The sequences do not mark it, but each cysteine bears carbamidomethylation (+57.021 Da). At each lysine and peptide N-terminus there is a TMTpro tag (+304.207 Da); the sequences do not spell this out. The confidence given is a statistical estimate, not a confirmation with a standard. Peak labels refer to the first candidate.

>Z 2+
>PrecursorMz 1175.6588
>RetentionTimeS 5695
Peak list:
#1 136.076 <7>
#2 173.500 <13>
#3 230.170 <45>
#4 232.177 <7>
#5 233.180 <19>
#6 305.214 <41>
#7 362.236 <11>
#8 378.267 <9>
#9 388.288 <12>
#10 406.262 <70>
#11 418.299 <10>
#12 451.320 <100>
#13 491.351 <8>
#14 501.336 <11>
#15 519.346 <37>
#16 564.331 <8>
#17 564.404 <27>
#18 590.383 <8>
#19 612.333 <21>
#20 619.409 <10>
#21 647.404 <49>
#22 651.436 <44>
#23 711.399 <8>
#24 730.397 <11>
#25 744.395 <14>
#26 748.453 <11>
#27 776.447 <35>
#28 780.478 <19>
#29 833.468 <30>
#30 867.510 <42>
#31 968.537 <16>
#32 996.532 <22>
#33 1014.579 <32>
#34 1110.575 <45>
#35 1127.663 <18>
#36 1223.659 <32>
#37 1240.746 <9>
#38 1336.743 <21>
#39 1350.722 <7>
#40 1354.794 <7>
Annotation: y1 451.320; y2 564.404; y3 651.436; y4 780.478; y5 867.510; y6 1014.579; y7 1127.663; y7 2+ 564.331; y8 1240.746; y9 1354.794; b1 406.262; b2 519.346; b3 647.404; b4 776.447; b5 833.468; b6 996.532; b7 1110.575; b8 1223.659; b9 1336.743; b2-H2O 501.336; a1 378.267; a2 491.351; a3 619.409; a4 748.453; a6 968.537; immonium Y 136.076; cleaved tag 305.214
Top hit: TLQEGYNLLFSESLK, probability 99%
Chemical formula: C95[13C]14H174N20[15N]4O32
Calculated mass: 2349.3077 Da
Matched intensity: 80%
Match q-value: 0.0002
Organism: Rattus norvegicus

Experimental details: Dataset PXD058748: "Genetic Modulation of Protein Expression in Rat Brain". The origin of the sample is Rattus norvegicus. Conditions of this sample: material: whole brain. Digestion: trypsin. Recorded with HCD fragmentation (instrument: Orbitrap Fusion).